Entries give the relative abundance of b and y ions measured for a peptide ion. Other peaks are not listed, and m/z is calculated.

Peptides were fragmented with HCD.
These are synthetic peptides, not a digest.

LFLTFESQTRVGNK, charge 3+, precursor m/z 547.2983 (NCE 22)
147.113|16 y1
261.156|276 y2
261.160|276 b2
318.177|3 y3
374.244|49 b3
401.730|3 y7(2+)
445.246|20 y8(2+)
475.292|24 b4
509.767|50 y9(2+)
583.302|161 y10(2+)
633.826|412 y11(2+)
690.367|1000 y12(2+)
690.370|1000 b12(2+)
763.902|173 y13(2+)
889.485|9 y8
1018.528|5 y9

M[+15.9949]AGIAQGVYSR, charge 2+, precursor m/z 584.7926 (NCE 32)
175.119|61 y1
219.080|658 b2
262.151|59 y2
276.101|314 b3
355.185|7 y6(2+)
389.185|113 b4
390.704|7 y7(2+)
425.214|148 y3
460.222|31 b5
524.283|54 y4
581.304|434 y5
588.281|9 b6
645.302|4 b7
709.363|385 y6
744.371|5 b8
780.400|1000 y7
893.484|191 y8
950.505|538 y9
1021.543|117 y10

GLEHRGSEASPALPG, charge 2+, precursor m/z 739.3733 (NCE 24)
173.092|440 y2
286.176|51 y3
454.266|44 y5
512.744|73 b10(2+)
541.298|9 y6
561.270|38 b11(2+)
593.315|7 b5
596.789|719 b12(2+)
653.331|1000 b13(2+)
654.321|7 y13(2+)
701.857|52 b14(2+)
866.411|11 b8
937.449|22 b9
1024.481|89 b10
1192.571|78 b12
1305.655|409 b13

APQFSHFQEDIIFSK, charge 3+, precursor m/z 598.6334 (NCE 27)
147.113|92 y1
169.097|372 b2
234.145|222 y2
381.213|116 y3
444.224|70 b4
494.297|208 y4
536.746|75 b9(2+)
563.793|94 y9(2+)
594.259|276 b10(2+)
607.381|87 y5
632.322|293 y10(2+)
650.801|78 b11(2+)
675.838|244 y11(2+)
707.344|78 b12(2+)
722.408|213 y6
749.372|1000 y12(2+)
813.402|859 y13(2+)
851.451|386 y7
861.928|509 y14(2+)
979.509|245 y8
1126.578|116 y9

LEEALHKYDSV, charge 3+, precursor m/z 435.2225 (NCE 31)
118.086|541 y1
205.118|785 y2
243.134|613 b2
320.145|60 y3
372.177|81 b3
374.685|495 y6(2+)
431.227|341 y7(2+)
443.214|77 b4
466.745|428 y8(2+)
483.209|21 y4
531.267|517 y9(2+)
550.275|36 b9(2+)
595.788|745 y10(2+)
611.304|796 y5
748.362|1000 y6
861.446|267 y7
932.484|268 y8

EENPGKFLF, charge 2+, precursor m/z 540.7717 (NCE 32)
166.086|1000 y1
259.092|378 b2
279.170|150 y2
354.708|489 y6(2+)
373.135|62 b3
411.729|23 y7(2+)
426.239|39 y3
554.334|108 y4
611.355|179 y5
655.305|47 b6
708.408|894 y6
802.373|185 b7
822.451|120 y7
915.457|96 b8

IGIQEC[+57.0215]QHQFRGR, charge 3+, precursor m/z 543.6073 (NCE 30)
171.113|46 b2
175.119|7 y1
232.140|9 y2
284.197|8 b3
332.188|5 y5(2+)
400.717|17 y6(2+)
544.762|117 y8(2+)
609.283|325 y9(2+)
673.313|584 y10(2+)
729.855|193 y11(2+)
758.365|1000 y12(2+)

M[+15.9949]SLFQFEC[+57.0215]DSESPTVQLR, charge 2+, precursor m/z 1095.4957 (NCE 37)
175.119|320 y1
235.075|816 b2
288.203|133 y2
348.159|1000 b3
416.262|304 y3
495.227|84 b4
515.330|125 y4
616.378|34 y5
623.286|29 b5
713.430|576 y6
800.462|574 y7
929.505|179 y8
1016.537|714 y9
1131.564|233 y10
1291.595|484 y11
1420.637|388 y12
1567.706|441 y13
1695.764|137 y14
1842.833|115 y15

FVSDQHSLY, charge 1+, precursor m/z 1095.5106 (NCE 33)
182.081|17 y1
247.144|243 b2
295.165|26 y2
334.176|103 b3
449.203|240 b4
519.256|734 y4
577.262|269 b5
647.315|97 y5
714.321|996 b6
762.342|78 y6
801.353|1000 b7
849.374|219 y7
914.437|338 b8